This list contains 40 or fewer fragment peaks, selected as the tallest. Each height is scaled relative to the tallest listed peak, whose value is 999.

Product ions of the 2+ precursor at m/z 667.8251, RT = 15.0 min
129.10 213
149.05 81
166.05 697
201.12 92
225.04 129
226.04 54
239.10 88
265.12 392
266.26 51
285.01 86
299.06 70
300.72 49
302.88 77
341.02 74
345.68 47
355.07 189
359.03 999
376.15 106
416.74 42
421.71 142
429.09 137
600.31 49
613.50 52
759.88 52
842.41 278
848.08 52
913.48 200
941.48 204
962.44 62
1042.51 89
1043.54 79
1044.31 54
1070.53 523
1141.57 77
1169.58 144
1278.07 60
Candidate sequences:
* RGSIGENQVEVM(+15.99) (0.90)
PTMs: oxidation on M12
Theoretical neutral mass: 1333.6296 Da
Error: +4.5 ppm
Backbone bonds with an ion: 5 of 11
Protein: Caldesmon (CALD1, Q05682)
Organism: Homo sapiens
Precursor neutral mass: 1333.636 Da
Peptide ends: one end was not made by the enzyme
Order taken from the database: R1-E6, N7-Q8
Peaks accounted for: 166.05 is y1, 201.12 is y2-CH4SO, 265.12 is y2, 376.15 is y3-H2O, 421.71 is b8++, 600.31 is b6, 842.41 is b8, 913.48 is a9, 941.48 is b9, 1070.53 is b10, 1169.58 is b11

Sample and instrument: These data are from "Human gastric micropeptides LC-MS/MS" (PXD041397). Sample organism: Homo sapiens. Digestion of the proteins employed trypsin. Tandem mass spectra were obtained on Orbitrap Fusion Lumos.